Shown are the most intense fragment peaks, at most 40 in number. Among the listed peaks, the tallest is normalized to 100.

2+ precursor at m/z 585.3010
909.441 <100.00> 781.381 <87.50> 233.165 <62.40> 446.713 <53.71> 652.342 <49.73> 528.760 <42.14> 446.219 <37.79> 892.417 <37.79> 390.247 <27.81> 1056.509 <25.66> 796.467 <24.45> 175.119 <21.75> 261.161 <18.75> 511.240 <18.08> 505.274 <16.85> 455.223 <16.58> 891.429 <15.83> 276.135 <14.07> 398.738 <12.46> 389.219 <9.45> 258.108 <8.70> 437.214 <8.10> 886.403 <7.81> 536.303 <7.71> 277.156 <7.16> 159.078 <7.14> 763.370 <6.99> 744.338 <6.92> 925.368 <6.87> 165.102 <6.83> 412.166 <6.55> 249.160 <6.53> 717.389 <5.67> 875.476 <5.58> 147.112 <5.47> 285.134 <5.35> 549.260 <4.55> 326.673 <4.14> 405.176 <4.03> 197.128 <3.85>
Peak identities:
ion	m/z
y1	175.12
y3	390.25
y4	505.27
y5	652.34
y5++	326.67
y6	781.38
y7	909.44
y7++	455.22
y8	1056.51
y8++	528.76
b2	261.16
b3	389.22
y6-H2O	763.37
y7-H2O	891.43
y7-NH3	892.42
y7-H2O++	446.22
y7-NH3++	446.71
a2	233.17
int. QE	258.11
int. FQ	276.14
int. FQE	405.18
Interpretation: LFQEFDSKR
Confidence: 0.99
Monoisotopic mass: 1168.5877 Da
Error: -0.2 ppm
Explained intensity: 81%
Bonds covered: 7 of 8
Neutral mass: 1168.587 Da
Residues whose order the peaks leave open: S7-K8

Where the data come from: In terms of species, the sample is from Arabidopsis thaliana. Experimental condition: strain: PSB-D; material: cell suspension culture. Protease used: trypsin. The data come from Q Exactive.